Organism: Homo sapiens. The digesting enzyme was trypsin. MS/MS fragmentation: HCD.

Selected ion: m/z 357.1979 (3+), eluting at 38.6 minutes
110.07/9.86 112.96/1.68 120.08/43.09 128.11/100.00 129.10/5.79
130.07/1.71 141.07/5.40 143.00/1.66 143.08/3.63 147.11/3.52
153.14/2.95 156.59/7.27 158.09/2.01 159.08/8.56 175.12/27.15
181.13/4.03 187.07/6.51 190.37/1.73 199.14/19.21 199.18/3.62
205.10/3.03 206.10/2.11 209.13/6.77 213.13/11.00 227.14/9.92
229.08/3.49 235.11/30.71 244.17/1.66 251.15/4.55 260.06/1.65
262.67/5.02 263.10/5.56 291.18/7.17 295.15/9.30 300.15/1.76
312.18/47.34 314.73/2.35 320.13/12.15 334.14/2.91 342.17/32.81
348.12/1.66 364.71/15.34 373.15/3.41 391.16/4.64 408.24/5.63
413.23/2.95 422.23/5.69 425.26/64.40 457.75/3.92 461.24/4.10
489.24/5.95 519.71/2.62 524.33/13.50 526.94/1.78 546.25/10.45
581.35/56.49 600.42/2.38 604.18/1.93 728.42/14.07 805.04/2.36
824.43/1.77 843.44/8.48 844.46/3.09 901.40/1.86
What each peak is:
- 110.07: imm(H)
- 120.08: imm(F)
- 128.11: a1
- 156.59: y2(2+)
- 158.09: y1-NH3
- 159.08: int AD-CO
- 175.12: y1
- 187.07: int AD
- 199.14: a2
- 205.10: int FG
- 209.13: b2-H2O
- 213.13: y3(2+)
- 227.14: b2
- 235.11: int DF-CO
- 251.15: int LH
- 262.67: y4(2+)
- 263.10: int DF
- 291.18: y5(2+)
- 295.15: y2-NH3
- 312.18: y2
- 320.13: int DFG
- 334.14: int ADF
- 342.17: b3
- 364.71: y6(2+)
- 391.16: int ADFG
- 408.24: y3-NH3
- 413.23: y7-H2O(2+)
- 422.23: y7(2+)
- 425.26: y3
- 457.75: y8(2+)
- 461.24: a4
- 489.24: b4
- 524.33: y4
- 546.25: b5
- 581.35: y5
- 728.42: y6
- 843.44: y7
Assignment: [Acetyl]-LADFGVLHR, 99%
Formula: C49H76N14O13
Monoisotopic mass: 1068.5716 Da
Precursor error: +0.2 ppm
Intensity explained: 90%
Backbone bonds with an ion: 8 of 8
Source protein: Threonine--tRNA ligase 1, cytoplasmic (TARS1, P26639)
Location: 434-442
Protein's organism: Homo sapiens
Order taken from the database: none